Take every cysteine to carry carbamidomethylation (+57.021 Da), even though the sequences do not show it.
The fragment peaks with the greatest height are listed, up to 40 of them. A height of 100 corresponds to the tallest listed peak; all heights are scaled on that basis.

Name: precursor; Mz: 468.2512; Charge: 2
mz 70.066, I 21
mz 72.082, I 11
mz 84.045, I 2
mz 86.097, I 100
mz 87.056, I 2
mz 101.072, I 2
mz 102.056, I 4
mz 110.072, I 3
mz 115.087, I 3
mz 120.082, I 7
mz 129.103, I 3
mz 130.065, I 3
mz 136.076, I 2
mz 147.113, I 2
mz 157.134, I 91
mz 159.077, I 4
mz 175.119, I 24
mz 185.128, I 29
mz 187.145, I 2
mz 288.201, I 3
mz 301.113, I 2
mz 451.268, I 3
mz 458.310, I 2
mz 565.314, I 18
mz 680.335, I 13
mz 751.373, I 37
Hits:
  ALADNYLR	almost certain, 99%
Share of listed intensity explained: 82%
Bonds covered: 6 of 7
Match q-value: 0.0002
Residues whose order the peaks leave open: A1-L2
Peak annotations:
immonium L/I: 86.097
immonium N: 87.056
immonium Y: 136.076
a2: 157.134
y1: 175.119
b2: 185.128
y2: 288.201
internal-ADN: 301.113
y3: 451.268
y4: 565.314
y5: 680.335
y6: 751.373

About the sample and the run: The specimen is from Microbacterium sp. Sample conditions: strain: HG3. Cleavage enzyme: trypsin. What were the spectra measured on? Q Exactive HF.